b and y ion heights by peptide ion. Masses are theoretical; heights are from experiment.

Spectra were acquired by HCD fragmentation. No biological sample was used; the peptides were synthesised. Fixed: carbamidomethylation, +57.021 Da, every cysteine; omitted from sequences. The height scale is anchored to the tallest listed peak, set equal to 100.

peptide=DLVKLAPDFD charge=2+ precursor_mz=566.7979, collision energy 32
134.0448	27	y1
229.1183	60	b2
281.1132	48	y2
328.1867	23	b3
456.2816	16	b4
493.1929	74	y4
564.2300	18	y5
569.3657	46	b5
640.4028	94	b6
805.4091	17	y7
852.4825	100	b8
904.4775	28	y8

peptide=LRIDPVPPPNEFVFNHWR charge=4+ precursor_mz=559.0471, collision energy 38
175.1190	17	y1
249.6322	2	y3++
249.6554	7	b4++
270.1924	9	b2
298.1818	8	b5++
361.1983	13	y2
380.1879	3	y5++
383.2765	4	b3
429.7221	1	y6++
449.2194	3	y10+++
481.5703	7	y11+++
498.3035	100	b4
503.2563	2	y7++
513.9213	2	y12+++
567.7776	1	y8++
595.3562	78	b5
612.3001	17	y4
624.7991	5	y9++
673.3254	29	y10++
694.4246	45	b6
721.8518	73	y11++
759.3685	31	y5
770.3782	12	y12++
858.4370	19	y6
1005.5054	16	y7
1134.5480	10	y8
1248.5908	8	y9
1345.6437	20	y10
1442.6964	2	y11

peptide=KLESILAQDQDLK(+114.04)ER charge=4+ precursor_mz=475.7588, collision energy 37
175.1190	47	y1
242.1863	14	b2
273.6534	2	y3++
304.1616	68	y2
371.2289	19	b3
451.7382	2	y6++
458.2609	43	b4
509.2516	2	y7++
546.2994	85	y3
571.3450	100	b5
659.3835	68	y4
684.4291	20	b6
755.4662	3	b7
774.4105	68	y5
886.4629	7	y14++
902.4690	35	y6
1017.4960	73	y7
1145.5546	3	y8
1216.5917	2	y9

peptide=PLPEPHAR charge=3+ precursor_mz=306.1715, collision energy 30
175.1190	19	y1
192.1111	12	y3++
211.1441	8	b2
240.6375	27	y4++
246.1561	16	y2
336.1792	2	b6++
353.6852	6	y6++
383.2150	23	y3
480.2677	100	y4
609.3104	12	y5
706.3631	5	y6

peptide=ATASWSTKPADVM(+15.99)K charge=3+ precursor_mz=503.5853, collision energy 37
147.1128	33	y1
173.0921	78	b2
244.1292	1	b3
294.1482	47	y2
331.1612	2	b4
338.6703	13	y6++
393.2166	28	y3
402.7178	6	y7++
453.2417	1	y8++
496.7577	15	y9++
508.2436	12	y4
579.2807	9	y5
589.7974	10	y10++
608.3038	1	b12++
633.3134	14	y11++
668.8319	7	y12++
676.3334	100	y6
719.3558	2	y13++
804.4284	13	y7
905.4761	13	y8
992.5081	19	y9
1178.5874	1	y10

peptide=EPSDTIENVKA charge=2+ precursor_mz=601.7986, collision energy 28
218.1499	93	y2
227.1026	4	b2
317.2183	19	y3
387.7214	4	y7++
431.2613	42	y4
488.7509	6	y9++
537.2773	26	y10++
560.3038	100	y5
643.2933	2	b6
673.3879	55	y6
772.3359	1	b7
774.4356	44	y7
886.3788	3	b8
889.4625	16	y8
976.4946	32	y9
985.4473	3	b9

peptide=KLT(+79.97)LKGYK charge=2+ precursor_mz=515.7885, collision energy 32
147.1128	100	y1
242.1863	97	b2
310.1761	19	y2
367.1976	49	y3
423.2003	8	b3
451.7410	5	y7++
495.2926	22	y4
608.3766	54	y5
664.3793	8	b5
789.3906	14	y6
884.4641	16	b7
902.4747	27	y7

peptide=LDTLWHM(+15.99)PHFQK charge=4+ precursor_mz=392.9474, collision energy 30
147.1128	50	y1
229.1183	25	b2
275.1714	20	y2
328.6794	6	y5++
330.1660	13	b3
376.1799	4	y8+++
402.1971	6	y6++
422.2398	42	y3
447.5571	5	y10+++
470.7265	98	y7++
559.2987	23	y4
563.7662	54	y8++
620.3082	25	y9++
656.3515	100	y5
670.8320	4	y10++
803.3868	32	y6
940.4458	21	y7

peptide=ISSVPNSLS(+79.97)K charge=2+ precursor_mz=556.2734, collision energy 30
147.1128	18	y1
201.1234	46	b2
288.1554	10	b3
363.1651	9	y6++
725.3229	100	y6
798.4356	37	b8
824.3914	11	y7
911.4234	39	y8
998.4554	35	y9